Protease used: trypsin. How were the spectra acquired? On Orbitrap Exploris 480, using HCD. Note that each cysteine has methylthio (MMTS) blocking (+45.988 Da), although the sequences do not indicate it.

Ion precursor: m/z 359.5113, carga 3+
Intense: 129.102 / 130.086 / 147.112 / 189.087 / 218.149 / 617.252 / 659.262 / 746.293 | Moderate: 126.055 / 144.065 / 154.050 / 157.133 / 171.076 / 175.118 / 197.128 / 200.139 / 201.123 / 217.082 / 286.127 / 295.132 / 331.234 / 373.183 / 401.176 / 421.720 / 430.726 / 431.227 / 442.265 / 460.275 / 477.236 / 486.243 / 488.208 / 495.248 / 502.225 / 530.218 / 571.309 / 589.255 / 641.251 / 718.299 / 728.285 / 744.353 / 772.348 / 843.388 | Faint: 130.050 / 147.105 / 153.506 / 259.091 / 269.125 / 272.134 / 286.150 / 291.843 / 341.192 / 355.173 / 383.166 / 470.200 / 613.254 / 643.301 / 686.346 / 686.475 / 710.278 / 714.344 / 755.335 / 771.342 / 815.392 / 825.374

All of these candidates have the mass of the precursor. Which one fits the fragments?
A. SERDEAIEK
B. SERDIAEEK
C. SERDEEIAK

(C)
Matches among the b and y ions: 8 for A, 6 for B and 11 for C.

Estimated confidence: 0.99
Peak annotations: y(1) (147.112); y(2) (218.149); y(3) (331.234); y(4) (460.275); y(7)^2 (430.726); y(8)^2 (495.248); b(2) (217.082); b(3) (373.183); b(4) (488.208); b(5) (617.252); b(6) (746.293); y(1)-18 (129.102); y(1)-17 (130.086); y(2)-18 (200.139); y(2)-17 (201.123); y(4)-18 (442.265); y(5)-18 (571.309); y(7)-18^2 (421.720); y(8)-18^2 (486.243); b(3)-18 (355.173); b(4)-18 (470.200); b(6)-18 (728.285); a(2) (189.087); a(5) (589.255); a(6) (718.299); internal-EE (259.091); internal-RD (272.134); internal-ER (286.150); internal-ERD-18 (383.166); internal-ERD (401.176); internal-ERDE (530.218); y(7)^2 M+1 (431.227)